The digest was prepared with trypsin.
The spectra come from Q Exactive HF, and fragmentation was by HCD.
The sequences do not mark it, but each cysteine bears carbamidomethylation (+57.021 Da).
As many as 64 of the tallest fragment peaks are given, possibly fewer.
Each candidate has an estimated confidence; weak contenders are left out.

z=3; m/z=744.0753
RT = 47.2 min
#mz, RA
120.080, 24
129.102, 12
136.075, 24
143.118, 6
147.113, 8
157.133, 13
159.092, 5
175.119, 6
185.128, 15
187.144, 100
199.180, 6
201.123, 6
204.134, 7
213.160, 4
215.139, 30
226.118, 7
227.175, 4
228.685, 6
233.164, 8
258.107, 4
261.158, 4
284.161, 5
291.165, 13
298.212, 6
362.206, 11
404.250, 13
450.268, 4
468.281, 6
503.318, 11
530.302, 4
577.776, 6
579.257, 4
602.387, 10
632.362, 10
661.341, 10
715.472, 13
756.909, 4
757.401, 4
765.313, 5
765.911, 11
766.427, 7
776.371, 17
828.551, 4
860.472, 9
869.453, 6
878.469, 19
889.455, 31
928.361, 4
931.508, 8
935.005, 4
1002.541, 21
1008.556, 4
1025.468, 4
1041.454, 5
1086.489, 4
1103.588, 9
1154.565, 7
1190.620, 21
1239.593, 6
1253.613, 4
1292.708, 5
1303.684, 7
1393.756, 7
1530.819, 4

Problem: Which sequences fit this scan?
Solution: TIFLPQHTDADYILVVLSGK - 99%

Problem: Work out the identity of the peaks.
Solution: y1 at 147.113, y2 at 204.134, y3 at 291.165, y4 at 404.250, y5 at 503.318, y6 at 602.387, y7 at 715.472, y8 at 828.551, y12 at 1292.708, y13 at 1393.756, y14 at 1530.819, y14++ at 765.911, y16++ at 878.469, y17++ at 935.005, b2 at 215.139, b3 at 362.206, b11 at 1239.593, y1-H2O at 129.102, y14-H2O++ at 756.909, y14-NH3++ at 757.401, y16-H2O++ at 869.453, a2 at 187.144, internal-IL-CO at 199.180, internal-LS at 201.123, internal-LV at 213.160, internal-PQ at 226.118, internal-IL at 227.175, internal-IF-CO at 233.164, internal-IF at 261.158, immonium F at 120.080, immonium Y at 136.075

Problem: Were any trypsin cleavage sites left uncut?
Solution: No missed cleavages.

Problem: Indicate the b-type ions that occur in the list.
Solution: b2, b3 and b11.

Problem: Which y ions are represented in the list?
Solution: y1, y2, y3, y4, y5, y6, y7, y8, y12, y13, y14, y16 and y17.

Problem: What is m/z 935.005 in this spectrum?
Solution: m/z 935.005, ion y17++, the last 17 residues (LPQHTDADYILVVLSGK), charge 2+.